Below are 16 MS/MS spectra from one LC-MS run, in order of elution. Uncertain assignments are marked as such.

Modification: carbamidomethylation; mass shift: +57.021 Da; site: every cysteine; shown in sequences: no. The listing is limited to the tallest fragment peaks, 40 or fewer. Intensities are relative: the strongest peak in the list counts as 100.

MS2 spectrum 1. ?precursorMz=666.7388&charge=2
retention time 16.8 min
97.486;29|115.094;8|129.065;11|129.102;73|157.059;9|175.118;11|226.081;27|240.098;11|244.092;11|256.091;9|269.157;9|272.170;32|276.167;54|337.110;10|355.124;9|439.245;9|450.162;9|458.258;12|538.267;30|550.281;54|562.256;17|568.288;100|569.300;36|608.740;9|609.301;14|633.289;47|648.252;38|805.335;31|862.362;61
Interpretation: SS(ph)SEGGDAGNDTR
Confidence in the match: 0.55
Not ruled out: S(ph)SSEGGDAGNDTR - 0.30; SSS(ph)EGGDAGNDTR - 0.15
Peak annotations for the leading candidate:
- b2-H3PO4, 157.059
- y1, 175.118
- b3-H3PO4, 244.092
- y2, 276.167
- y5, 562.256
- y6, 633.289
- y8, 805.335
- y9, 862.362

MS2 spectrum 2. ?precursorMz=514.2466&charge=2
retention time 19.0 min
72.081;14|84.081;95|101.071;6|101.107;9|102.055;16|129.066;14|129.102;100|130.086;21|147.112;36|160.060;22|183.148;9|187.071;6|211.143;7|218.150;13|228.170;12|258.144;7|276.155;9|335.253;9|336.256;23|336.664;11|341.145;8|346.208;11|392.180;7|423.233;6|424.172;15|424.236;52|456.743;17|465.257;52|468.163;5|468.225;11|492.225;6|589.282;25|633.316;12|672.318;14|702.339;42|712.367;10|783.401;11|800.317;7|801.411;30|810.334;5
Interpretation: KVS(ph)SAEGAAK
Confidence in the match: 0.90
Not ruled out: KVSS(ph)AEGAAK - 0.05
Mods: phosphorylation on S3
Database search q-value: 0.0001
Peak annotations for the leading candidate:
- Imm-V, 72.081
- Imm-K-NH3, 84.081
- a1, 101.107
- Imm-E, 102.055
- y1-H2O, 129.102
- y1-NH3, 130.086
- y1, 147.112
- b2-NH3, 211.143
- y2, 218.150
- b2, 228.170
- y4, 346.208
- precursor-H3PO4++, 465.257
- y7, 633.316
- y8-H3PO4, 702.339
- b8-H3PO4, 712.367
- b9-H3PO4, 783.401
- y8, 800.317
- y9-H3PO4, 801.411
- b8, 810.334

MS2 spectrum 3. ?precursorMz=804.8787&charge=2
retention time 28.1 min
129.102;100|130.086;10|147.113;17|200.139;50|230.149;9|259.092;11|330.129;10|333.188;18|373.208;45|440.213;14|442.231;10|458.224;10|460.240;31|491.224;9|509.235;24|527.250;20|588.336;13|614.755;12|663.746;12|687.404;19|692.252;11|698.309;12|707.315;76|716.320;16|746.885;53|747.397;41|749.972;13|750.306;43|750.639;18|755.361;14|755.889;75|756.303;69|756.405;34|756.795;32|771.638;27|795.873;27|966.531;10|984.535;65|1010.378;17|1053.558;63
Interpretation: EEAKS(ph)PAEVKSPEK
Confidence in the match: 0.99
Mods: phosphorylation on S5
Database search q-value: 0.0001
Peak annotations:
- y1-H2O, 129.102
- y1-NH3, 130.086
- y1, 147.113
- b2, 259.092
- b3, 330.129
- y3, 373.208
- b4-H2O, 440.213
- y4-H2O, 442.231
- b4, 458.224
- y4, 460.240
- b5-H3PO4, 527.250
- y5, 588.336
- y6, 687.404
- precursor-H3PO4++, 755.889
- precursor-H2O++, 795.873
- y9-H2O, 966.531
- y9, 984.535
- y10-H3PO4, 1053.558

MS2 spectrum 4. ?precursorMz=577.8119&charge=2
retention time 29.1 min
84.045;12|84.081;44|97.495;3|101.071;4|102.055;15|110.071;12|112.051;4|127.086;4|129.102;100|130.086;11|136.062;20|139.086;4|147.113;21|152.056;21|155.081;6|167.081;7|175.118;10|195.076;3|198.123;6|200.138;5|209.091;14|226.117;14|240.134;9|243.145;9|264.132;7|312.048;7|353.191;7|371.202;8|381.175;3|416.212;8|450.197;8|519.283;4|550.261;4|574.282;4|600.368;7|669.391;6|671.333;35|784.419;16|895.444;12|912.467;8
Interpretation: NKQLPSAGPDK
Confidence in the match: 0.99
Mods: none
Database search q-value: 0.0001
Peak annotations:
- Imm-Q-NH3, 84.045
- Imm-K-NH3, 84.081
- Imm-Q, 101.071
- y1-H2O, 129.102
- y1-NH3, 130.086
- y1, 147.113
- b2-NH3, 226.117
- b2, 243.145
- b3-H2O, 353.191
- b3, 371.202
- y4, 416.212
- y6, 574.282
- y7, 671.333
- y8, 784.419
- y9-NH3, 895.444
- y9, 912.467

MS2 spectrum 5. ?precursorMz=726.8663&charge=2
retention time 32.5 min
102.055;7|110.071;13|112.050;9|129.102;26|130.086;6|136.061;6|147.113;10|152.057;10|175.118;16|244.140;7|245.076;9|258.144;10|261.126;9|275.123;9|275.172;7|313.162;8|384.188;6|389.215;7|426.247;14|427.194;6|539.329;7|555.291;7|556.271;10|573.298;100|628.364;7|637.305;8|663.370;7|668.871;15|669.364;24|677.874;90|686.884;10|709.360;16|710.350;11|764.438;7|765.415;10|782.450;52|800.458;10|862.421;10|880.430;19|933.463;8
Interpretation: RSS(ph)IIKDPSNQK
Confidence in the match: 0.90
Not ruled out: RS(ph)SIIKDPSNQK - 0.10
Mods: phosphorylation on S3
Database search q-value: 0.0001
Peak annotations for the leading candidate:
- y1-H2O, 129.102
- y1-NH3, 130.086
- y1, 147.113
- b2, 244.140
- y2-NH3, 258.144
- y2, 275.172
- b3-H3PO4, 313.162
- y3, 389.215
- b4-H3PO4, 426.247
- int PSNQ, 427.194
- b5-H3PO4, 539.329
- y5-H2O, 555.291
- y5-NH3, 556.271
- y5, 573.298
- b5, 637.305
- precursor-H3PO4++, 677.874
- b7-H3PO4, 782.450
- b7-H2O, 862.421
- b7, 880.430

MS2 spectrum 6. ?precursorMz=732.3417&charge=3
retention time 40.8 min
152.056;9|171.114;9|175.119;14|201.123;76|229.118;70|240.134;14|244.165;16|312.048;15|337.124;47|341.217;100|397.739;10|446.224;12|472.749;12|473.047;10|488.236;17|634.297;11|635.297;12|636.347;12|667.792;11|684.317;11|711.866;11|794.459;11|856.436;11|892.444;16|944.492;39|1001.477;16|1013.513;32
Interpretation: VELGQNGEEKS(ph)PPNASHPPK
Confidence in the match: 0.90
Mods: phosphorylation on S11
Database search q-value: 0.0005
Peak annotations:
- y3++, 171.114
- a2, 201.123
- b2, 229.118
- y2, 244.165
- y3, 341.217
- y9++, 472.749
- y6, 636.347
- y9, 944.492
- y10-H3PO4, 1013.513

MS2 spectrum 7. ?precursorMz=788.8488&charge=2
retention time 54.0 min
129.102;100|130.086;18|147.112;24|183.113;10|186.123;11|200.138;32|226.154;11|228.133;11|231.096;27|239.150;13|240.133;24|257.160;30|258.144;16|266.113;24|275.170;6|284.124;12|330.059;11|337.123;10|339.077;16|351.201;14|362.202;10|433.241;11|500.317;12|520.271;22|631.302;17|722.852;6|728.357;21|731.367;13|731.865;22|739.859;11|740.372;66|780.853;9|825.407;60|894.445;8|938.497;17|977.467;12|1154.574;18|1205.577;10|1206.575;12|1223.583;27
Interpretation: EGPLS(ph)TSPPPGDTGGK
Confidence in the match: 0.40
Not ruled out: EGPLSTS(ph)PPPGDTGGK - 0.35; EGPLST(ph)SPPPGDTGGK - 0.15
Source protein: RUN and SH3 domain containing 1 (RUSC1, A0A5F7ZWS8)
Organism: Macaca mulatta
Peak annotations for the leading candidate:
- y1-H2O, 129.102
- y1-NH3, 130.086
- y1, 147.112
- y2-H2O, 186.123
- b3-H2O, 266.113
- b3, 284.124
- y4, 362.202
- y7, 631.302
- y8, 728.357
- precursor-H3PO4++, 739.859
- y9, 825.407

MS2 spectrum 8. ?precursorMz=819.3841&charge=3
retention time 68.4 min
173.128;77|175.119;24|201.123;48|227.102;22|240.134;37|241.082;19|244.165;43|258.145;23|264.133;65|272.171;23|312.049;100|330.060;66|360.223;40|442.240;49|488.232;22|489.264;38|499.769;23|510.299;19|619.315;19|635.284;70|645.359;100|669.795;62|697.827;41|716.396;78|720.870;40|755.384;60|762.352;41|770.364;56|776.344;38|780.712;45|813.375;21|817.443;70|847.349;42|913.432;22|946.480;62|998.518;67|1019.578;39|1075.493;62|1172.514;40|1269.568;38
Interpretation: KSERPEASLS(ph)SEEETAGVENVK
Confidence in the match: 0.45
Not ruled out: KSERPEASLSS(ph)EEETAGVENVK - 0.45; something unlisted - 0.10
Source protein: Protein tyrosine phosphatase receptor type N2 (PTPRN2, F6UWH5)
Organism: Macaca mulatta
Peak annotations for the leading candidate:
- y3, 360.223
- y4, 489.264
- b9++, 499.769
- y6, 645.359
- y7, 716.396
- precursor-H2O+++, 813.375
- y8, 817.443
- y9, 946.480
- b9, 998.518

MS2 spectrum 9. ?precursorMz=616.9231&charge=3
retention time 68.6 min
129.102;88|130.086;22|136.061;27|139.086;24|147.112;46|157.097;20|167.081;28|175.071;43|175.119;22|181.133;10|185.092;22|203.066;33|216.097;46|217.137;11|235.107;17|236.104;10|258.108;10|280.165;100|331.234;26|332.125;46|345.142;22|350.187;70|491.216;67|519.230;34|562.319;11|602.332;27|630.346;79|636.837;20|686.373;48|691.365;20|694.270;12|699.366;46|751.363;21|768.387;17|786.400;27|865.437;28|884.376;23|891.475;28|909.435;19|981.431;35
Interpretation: DSFSQESSPSS(ph)PSDLAK
Confidence in the match: 0.98
Mods: phosphorylation on S11
Peak annotations:
- y1-H2O, 129.102
- y1-NH3, 130.086
- y1, 147.112
- int SP-CO, 157.097
- int SP-H2O, 167.081
- a2, 175.071
- int SP, 185.092
- b2, 203.066
- int SQ, 216.097
- int SF, 235.107
- int QE, 258.108
- y3, 331.234
- b3-H2O, 332.125
- int SQE, 345.142
- y7-H3PO4++, 350.187
- y9++, 491.216
- y6, 630.346
- b6, 694.270
- y7-H3PO4, 699.366
- y8-H3PO4, 786.400
- y8, 884.376
- y9, 981.431

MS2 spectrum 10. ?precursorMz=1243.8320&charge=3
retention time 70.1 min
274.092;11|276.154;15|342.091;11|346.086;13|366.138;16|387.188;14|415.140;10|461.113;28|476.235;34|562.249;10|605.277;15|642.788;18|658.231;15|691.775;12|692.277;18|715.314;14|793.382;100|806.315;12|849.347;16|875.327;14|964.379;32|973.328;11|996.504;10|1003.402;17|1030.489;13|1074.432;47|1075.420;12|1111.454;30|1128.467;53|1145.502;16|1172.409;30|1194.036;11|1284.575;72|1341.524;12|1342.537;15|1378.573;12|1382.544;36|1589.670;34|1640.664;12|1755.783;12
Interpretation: TSSSSSDSSTNLHSPNPSDDGADTPLAQS(ph)DEEEER
Confidence in the match: 0.90
Mods: phosphorylation on S29
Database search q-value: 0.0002
Source protein: Dysbindin domain containing 2 (DBNDD2, F7FE40)
Organism: Macaca mulatta
Peak annotations:
- y4, 562.249
- y11-H3PO4++, 642.788
- y11++, 691.775
- y11++ iso1, 692.277
- y6, 806.315
- y7-H3PO4, 875.327
- y7, 973.328
- y8-H3PO4, 1003.402
- y9-H3PO4, 1074.432
- y9, 1172.409
- y11-H3PO4, 1284.575
- b14, 1378.573
- y11, 1382.544
- b16, 1589.670
- y30++, 1640.664

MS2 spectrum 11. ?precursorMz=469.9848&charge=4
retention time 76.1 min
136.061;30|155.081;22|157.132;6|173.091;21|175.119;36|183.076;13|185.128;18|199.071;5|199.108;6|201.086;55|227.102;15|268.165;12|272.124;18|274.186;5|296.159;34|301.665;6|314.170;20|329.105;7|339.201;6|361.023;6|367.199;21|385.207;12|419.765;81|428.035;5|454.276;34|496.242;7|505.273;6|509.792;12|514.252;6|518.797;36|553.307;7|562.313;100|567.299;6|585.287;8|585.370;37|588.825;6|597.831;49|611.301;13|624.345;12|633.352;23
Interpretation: EALAEAASES(ph)PRPTLVR
Confidence in the match: 0.99
Mods: phosphorylation on S10
Peak annotations:
- int AL-CO, 157.132
- a2, 173.091
- y1, 175.119
- b2-H2O, 183.076
- int AL, 185.128
- int PT, 199.108
- b2, 201.086
- int AEA, 272.124
- y2, 274.186
- b3-H2O, 296.159
- b3, 314.170
- b4-H2O, 367.199
- b4, 385.207
- y7++, 419.765
- y8-H3PO4++, 454.276
- b5-H2O, 496.242
- b5, 514.252
- y9-H3PO4++, 518.797
- y10-H3PO4++, 562.313
- b6, 585.287
- y5, 585.370
- y11-H3PO4++, 597.831
- y10++, 611.301
- y12-H3PO4++, 633.352

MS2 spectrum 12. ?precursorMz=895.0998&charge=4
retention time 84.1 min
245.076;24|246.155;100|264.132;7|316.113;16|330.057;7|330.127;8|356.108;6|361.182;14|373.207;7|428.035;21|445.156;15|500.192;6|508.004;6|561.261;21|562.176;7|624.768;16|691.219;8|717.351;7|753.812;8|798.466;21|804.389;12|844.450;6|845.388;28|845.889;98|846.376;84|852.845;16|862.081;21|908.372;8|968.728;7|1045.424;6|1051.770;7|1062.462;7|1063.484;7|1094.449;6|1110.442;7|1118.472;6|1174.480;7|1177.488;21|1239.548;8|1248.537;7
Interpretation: AEEDMDEAIEKGEAEQS(ph)EEEADEEDKAEDAR
Confidence in the match: 0.90
Mods: phosphorylation on S17
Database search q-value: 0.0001
Peak annotations:
- y2, 246.155
- int DEA, 316.113
- b3, 330.127
- y3, 361.182
- b4, 445.156
- y5, 561.261
- y11++, 624.768
- b6, 691.219
- y13++, 753.812
- y7, 804.389
- y15-H3PO4++, 852.845
- y9-NH3, 1045.424
- y9, 1062.462
- y10, 1177.488
- y11, 1248.537

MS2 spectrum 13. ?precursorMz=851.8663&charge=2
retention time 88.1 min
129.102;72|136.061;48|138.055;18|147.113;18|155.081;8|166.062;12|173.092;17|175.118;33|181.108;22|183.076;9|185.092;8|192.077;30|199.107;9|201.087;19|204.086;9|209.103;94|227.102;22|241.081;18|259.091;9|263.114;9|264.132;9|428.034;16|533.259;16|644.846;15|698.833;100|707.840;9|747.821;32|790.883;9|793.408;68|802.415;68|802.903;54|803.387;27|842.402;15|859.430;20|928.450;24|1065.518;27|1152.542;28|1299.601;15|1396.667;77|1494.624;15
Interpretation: AHPFSHS(ph)FSSYSIR
Confidence in the match: 0.90
Mods: phosphorylation on S7
Peak annotations:
- y1, 175.118
- a2, 181.108
- b2, 209.103
- y9-H3PO4++, 533.259
- y12-H3PO4++, 698.833
- y12++, 747.821
- y7-NH3, 842.402
- y7, 859.430
- y8-H3PO4, 928.450
- y9-H3PO4, 1065.518
- y10-H3PO4, 1152.542
- y11-H3PO4, 1299.601
- y12-H3PO4, 1396.667
- y12, 1494.624

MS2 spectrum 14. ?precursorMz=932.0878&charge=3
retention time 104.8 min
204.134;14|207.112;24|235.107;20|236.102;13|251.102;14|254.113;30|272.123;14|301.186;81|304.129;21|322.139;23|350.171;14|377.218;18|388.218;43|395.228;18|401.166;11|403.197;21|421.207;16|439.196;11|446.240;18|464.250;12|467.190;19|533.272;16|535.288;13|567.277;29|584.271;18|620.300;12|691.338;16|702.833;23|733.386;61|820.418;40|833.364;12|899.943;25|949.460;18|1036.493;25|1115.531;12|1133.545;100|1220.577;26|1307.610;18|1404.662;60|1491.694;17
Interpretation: AYSYVASSS(ph)PPLSPSSPSESPTFSPGK
Confidence in the match: 0.60
Not ruled out: AYSYVAS(ph)SSPPLSPSSPSESPTFSPGK - 0.20; AYSYVASS(ph)SPPLSPSSPSESPTFSPGK - 0.15
Peak annotations for the leading candidate:
- y2, 204.134
- a2, 207.112
- b2, 235.107
- int YS, 251.102
- int SPS-H2O, 254.113
- int SPS, 272.123
- y3, 301.186
- b3-H2O, 304.129
- b3, 322.139
- int SYV, 350.171
- y4, 388.218
- int PPLS, 395.228
- int SPSE, 401.166
- int SYVA, 421.207
- b4-H2O, 467.190
- y5, 535.288
- y11++, 567.277
- b5, 584.271
- y14++, 702.833
- y7, 733.386
- y8, 820.418
- y18++, 899.943
- y9, 949.460
- y10, 1036.493
- y11-H2O, 1115.531
- y11, 1133.545
- y12, 1220.577
- y13, 1307.610
- y14, 1404.662
- y15, 1491.694

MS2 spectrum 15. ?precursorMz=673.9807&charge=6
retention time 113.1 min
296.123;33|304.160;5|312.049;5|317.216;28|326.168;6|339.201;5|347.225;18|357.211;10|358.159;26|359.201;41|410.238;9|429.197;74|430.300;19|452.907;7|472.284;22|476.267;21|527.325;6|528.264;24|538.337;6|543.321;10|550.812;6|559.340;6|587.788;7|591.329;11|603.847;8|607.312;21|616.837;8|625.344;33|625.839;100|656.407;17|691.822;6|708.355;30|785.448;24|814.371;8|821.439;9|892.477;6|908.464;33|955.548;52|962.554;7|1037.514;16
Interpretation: EKVAKPDLVHQEAVDKEESYES(ph)SGEHESLTMESLK
Confidence in the match: 0.30
Not ruled out: EKVAKPDLVHQEAVDKEES(ph)YESSGEHESLTMESLK - 0.25; EKVAKPDLVHQEAVDKEESYESS(ph)GEHESLTMESLK - 0.25; EKVAKPDLVHQEAVDKEESY(ph)ESSGEHESLTMESLK - 0.10
Peak annotations for the leading candidate:
- y5++, 304.160
- int PDL, 326.168
- b3-H2O, 339.201
- y3, 347.225
- b3, 357.211
- b4-H2O, 410.238
- y4, 476.267
- b5-H2O, 538.337
- b10-NH3++, 550.812
- y10++, 587.788
- y5, 607.312
- y6, 708.355
- y7, 821.439
- y8, 908.464
- b9-H2O, 962.554
- y9, 1037.514

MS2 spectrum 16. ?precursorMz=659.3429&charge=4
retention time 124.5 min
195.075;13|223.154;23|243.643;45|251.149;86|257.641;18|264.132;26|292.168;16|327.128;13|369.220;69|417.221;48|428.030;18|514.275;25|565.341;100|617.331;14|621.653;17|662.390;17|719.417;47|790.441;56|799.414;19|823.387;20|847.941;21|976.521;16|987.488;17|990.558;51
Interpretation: HLPS(ph)PPLTQEVDLHSIAGPPVPPR
Confidence in the match: 0.85
Not ruled out: something unlisted - 0.15
Mods: phosphorylation on S4
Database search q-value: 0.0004
Peak annotations:
- a2, 223.154
- b2, 251.149
- b5-H3PO4++, 257.641
- y3, 369.220
- b4-H3PO4, 417.221
- b5-H3PO4, 514.275
- y5, 565.341
- y6, 662.390
- y7, 719.417
- y8, 790.441
- y16-NH3++, 847.941
- y10, 990.558

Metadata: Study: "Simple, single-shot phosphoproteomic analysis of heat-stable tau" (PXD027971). Organisms in this study: Macaca mulatta and Rattus norvegicus. Experimental condition: material: dorsolateral prefrontal cortex; time: 7 years of age; age group: young; extract: heat-stable fraction, TiO2 phosphopeptide enrichment. Proteins were subjected to digestion with trypsin. The instrument used was Q Exactive.